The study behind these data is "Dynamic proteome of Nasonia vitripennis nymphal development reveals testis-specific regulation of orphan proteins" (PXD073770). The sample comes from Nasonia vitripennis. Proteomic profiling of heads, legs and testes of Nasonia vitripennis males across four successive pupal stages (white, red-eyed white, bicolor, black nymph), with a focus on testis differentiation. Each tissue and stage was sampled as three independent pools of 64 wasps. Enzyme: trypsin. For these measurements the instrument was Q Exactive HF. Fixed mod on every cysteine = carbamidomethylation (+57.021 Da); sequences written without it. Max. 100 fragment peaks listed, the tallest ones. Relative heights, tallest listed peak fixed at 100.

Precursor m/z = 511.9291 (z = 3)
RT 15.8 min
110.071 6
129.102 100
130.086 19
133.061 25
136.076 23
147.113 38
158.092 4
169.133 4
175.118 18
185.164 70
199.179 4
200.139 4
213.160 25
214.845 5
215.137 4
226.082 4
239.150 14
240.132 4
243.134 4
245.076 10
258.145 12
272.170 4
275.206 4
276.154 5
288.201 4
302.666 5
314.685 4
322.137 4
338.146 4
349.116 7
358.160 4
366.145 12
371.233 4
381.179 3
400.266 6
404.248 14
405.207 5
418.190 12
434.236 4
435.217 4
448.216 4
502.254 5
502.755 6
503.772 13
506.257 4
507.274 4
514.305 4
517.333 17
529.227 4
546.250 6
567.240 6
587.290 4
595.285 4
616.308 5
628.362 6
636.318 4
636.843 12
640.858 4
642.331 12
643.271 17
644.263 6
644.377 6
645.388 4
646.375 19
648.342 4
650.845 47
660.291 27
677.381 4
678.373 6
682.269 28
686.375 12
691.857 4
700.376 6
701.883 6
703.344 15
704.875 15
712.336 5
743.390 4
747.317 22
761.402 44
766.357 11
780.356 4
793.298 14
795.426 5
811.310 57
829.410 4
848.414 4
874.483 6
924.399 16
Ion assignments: [(147.113, "y1"), (276.154, "y2"), (404.248, "y3"), (517.333, "y4"), (646.375, "y5"), (761.402, "y6"), (874.483, "y7"), (616.308, "y10++"), (703.344, "y12++"), (418.190, "b4"), (546.250, "b5"), (660.291, "b6"), (129.102, "y1-H2O"), (130.086, "y1-NH3"), (258.145, "y2-H2O"), (628.362, "y5-H2O"), (314.685, "y5-H2O++"), (743.390, "y6-H2O"), (529.227, "b5-NH3"), (643.271, "b6-NH3"), (322.137, "b6-NH3++"), (506.257, "precursor-NH3+++"), (358.160, "LDE internal")]
Putative peptide: KSSDQNLDEIKEK [secure, 99%]
Modifications: none | Chemical formula: C63H108N18O26 | Monoisotopic mass: 1532.7682 Da | Intensity explained: 37% | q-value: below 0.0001